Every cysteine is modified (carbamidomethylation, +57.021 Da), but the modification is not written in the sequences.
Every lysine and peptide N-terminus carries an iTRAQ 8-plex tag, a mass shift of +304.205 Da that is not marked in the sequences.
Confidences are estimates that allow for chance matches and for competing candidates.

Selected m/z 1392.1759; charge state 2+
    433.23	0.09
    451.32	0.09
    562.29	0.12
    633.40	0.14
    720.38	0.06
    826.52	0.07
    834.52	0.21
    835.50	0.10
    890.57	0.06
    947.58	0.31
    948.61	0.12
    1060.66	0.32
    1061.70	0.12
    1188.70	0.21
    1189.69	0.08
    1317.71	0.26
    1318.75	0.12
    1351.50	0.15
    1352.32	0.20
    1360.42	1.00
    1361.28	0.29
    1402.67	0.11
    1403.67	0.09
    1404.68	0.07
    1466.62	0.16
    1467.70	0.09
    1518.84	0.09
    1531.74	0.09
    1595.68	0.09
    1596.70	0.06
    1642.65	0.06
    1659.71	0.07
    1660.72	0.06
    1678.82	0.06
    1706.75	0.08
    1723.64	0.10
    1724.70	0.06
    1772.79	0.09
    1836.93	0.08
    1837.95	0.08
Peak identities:
1060.66 → b7+
947.58 → b6+
1317.71 → b9+
834.52 → b5+
1188.70 → b8+
1466.62 → y9+
633.40 → b3+
562.29 → b2+
1061.70 → b7+ 13C
1318.75 → b9+ 13C
948.61 → b6+ 13C
1723.64 → y11+
835.50 → b5+ 13C
433.23 → b1+
1518.84 → b11+
1595.68 → y10+
451.32 → y1+
1467.70 → y9+ 13C
1706.75 → y11-NH3+
1836.93 → y12+
1189.69 → b8+ 13C
1837.95 → y12+ 13C
1678.82 → b12+
720.38 → b4+
1596.70 → y10+ 13C
1724.70 → y11+ 13C
890.57 → y4+
Call: QEASNLLQESNCSQYM[Oxidation]EK, near certain
Modified residues: oxidation on M16
Precursor mass error: +0.3 ppm
Cleavages seen: 13 of 17
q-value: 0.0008
Measured neutral mass: 2782.337 Da
Residues the ladder does not order: S10-N11, S13-Q14, Y15-E17

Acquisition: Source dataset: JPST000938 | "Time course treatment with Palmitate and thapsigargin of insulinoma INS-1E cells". Taxonomy: Rattus rattus. The sample: material: INS-1E insulinoma cells; strain: INS-1E. Protein cleavage by trypsin. For these measurements the instrument was LTQ Orbitrap Velos and fragmentation was done by CID. Fragment m/z values are accurate only to about 0.5.